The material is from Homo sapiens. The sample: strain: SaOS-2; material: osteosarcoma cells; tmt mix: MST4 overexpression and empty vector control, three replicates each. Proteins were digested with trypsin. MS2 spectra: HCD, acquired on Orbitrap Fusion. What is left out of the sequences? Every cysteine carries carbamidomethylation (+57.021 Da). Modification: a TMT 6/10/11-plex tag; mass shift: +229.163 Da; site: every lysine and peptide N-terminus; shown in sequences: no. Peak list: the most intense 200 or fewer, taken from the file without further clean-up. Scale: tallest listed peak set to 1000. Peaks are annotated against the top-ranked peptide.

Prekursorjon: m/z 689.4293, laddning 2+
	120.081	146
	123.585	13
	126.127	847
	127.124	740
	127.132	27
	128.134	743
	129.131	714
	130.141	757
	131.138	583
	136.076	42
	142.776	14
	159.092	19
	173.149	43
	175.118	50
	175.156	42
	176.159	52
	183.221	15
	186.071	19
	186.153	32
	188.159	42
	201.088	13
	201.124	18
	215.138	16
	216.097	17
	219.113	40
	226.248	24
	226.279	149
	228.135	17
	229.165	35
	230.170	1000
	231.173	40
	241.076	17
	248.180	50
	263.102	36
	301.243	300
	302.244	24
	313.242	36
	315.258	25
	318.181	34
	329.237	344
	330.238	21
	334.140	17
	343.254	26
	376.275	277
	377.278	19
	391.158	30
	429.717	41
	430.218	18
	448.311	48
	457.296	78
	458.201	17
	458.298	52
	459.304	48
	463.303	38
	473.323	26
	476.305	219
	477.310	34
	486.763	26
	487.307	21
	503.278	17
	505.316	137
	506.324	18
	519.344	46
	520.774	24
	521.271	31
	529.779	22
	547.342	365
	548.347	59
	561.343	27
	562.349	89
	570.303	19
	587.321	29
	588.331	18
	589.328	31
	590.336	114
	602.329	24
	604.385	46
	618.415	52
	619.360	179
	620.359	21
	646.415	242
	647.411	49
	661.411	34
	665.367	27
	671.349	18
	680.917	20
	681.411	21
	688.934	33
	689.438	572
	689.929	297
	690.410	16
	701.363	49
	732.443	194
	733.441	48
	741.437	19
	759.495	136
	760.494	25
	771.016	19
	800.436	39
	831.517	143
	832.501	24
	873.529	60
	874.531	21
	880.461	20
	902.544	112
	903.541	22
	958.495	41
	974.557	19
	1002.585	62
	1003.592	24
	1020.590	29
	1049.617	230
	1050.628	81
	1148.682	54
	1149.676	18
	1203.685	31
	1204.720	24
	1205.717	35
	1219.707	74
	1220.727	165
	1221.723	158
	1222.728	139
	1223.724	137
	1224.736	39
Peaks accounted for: 376.275 y1; 505.316 y2; 619.360 y3; 732.443 y4; 831.517 y5; 902.544 y6; 1049.617 y7; 329.237 b1; 476.305 b2; 547.342 b3; 646.415 b4; 759.495 b5; 873.529 b6; 1002.585 b7; 487.307 y2-H2O; 602.329 y3-NH3; 301.243 a1; 448.311 a2; 519.344 a3; 618.415 a4; 680.917 parent-NH3++; 219.113 int. FA; 228.135 int. LN; 318.181 int. FAV; 120.081 imm. F; 230.170 cleaved tag; 126.127 reporter ion; 127.124 reporter ion; 127.132 reporter ion; 128.134 reporter ion; 129.131 reporter ion; 130.141 reporter ion; 131.138 reporter ion; 231.173 cleaved tag isotope; 302.244 a1 isotope; 330.238 b1 isotope; 377.278 y1 isotope; 477.310 b2 isotope; 506.324 y2 isotope; 548.347 b3 isotope; 620.359 y3 isotope; 733.441 y4 isotope; 760.494 b5 isotope; 874.531 b6 isotope; 903.541 y6 isotope; 1003.592 b7 isotope; 1050.628 y7 isotope
Possible sequences:
1) VFAVLNEK | secure
Chemical formula: C59[13C]8H110N12[15N]2O16 | Calculated monoisotopic mass: 1376.8433 Da | Error: +0.5 ppm | Intensity explained: 70% | Bond coverage: 7 of 7 | Residues whose order the peaks leave open: none